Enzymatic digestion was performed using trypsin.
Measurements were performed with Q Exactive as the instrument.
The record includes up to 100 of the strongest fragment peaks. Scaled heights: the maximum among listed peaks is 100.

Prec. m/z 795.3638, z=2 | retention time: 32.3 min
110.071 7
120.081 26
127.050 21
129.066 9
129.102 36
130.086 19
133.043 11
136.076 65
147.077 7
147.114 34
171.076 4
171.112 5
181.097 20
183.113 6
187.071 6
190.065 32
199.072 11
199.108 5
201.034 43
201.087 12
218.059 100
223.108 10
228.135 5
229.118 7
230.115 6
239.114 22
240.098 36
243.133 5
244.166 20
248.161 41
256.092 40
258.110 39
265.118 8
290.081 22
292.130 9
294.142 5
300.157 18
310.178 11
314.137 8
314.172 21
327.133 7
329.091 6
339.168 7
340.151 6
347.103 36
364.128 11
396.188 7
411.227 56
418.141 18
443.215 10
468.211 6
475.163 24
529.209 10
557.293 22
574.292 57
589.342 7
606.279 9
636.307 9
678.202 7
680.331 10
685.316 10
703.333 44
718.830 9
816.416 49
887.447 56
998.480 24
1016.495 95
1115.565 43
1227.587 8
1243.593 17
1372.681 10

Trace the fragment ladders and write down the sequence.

Precursor neutral mass is 1588.713 Da (m/z 795.3638, charge state 2+).

y ions: C-terminus first, starting mass water plus a proton (19.018):
y1 147.114: +128.096 = K
y2 248.161: +101.047 = T
y3 411.227: +163.066 = Y
y4 574.292: +163.065 = Y
y5 703.333: +129.041 = E
y6 816.416: +113.083 = L/I
y7 887.447: +71.031 = A
y8 1016.495: +129.048 = E
y9 1115.565: +99.070 = V
y11 1372.681: +257.116 = a mass that would fit A + W, or E + Q
Last y ion to whole peptide (MH+): 217.04 = a mass that would fit C(+57.02) + G

Start at 1.007 (a proton) and follow the b series from the N-terminus:
b2 218.059: +217.052 = a mass that would fit C(+57.02) + G
b3 347.103: +129.044 = E
b4 475.163: +128.060 = Q

Sequence with mass gaps: (217.052 Da)EQVEALEYYTK. Mass does not tell L from I, so L stands for either.

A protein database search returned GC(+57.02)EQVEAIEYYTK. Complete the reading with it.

GC(+57.02) accounts for the 217.052 gap (calc. 217.052).
Its calculated mass is 1588.708 Da, and the precursor gives 1588.713.

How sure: 99%
Annotation:
y1-H2O: 129.102
y1-NH3: 130.086
imm C(cam): 133.043
imm Y: 136.076
y1: 147.114
a2: 190.065
int. EA: 201.087
b2: 218.059
int. QV: 228.135
int. VE: 229.118
int. EQ-CO: 230.115
int. EQ-H2O: 240.098
int. IE: 243.133
y2: 248.161
int. EQ: 258.110
int. YT: 265.118
int. C(+57.02)E: 290.081
int. VEA: 300.157
int. EAI: 314.172
int. YY: 327.133
b3-H2O: 329.091
b3: 347.103
y3: 411.227
int. C(+57.02)EQ: 418.141
int. EAIE: 443.215
b4: 475.163
y4: 574.292
y5-H2O: 685.316
y5: 703.333
y6: 816.416
y7: 887.447
y8-H2O: 998.480
y8: 1016.495
y9: 1115.565
y11: 1372.681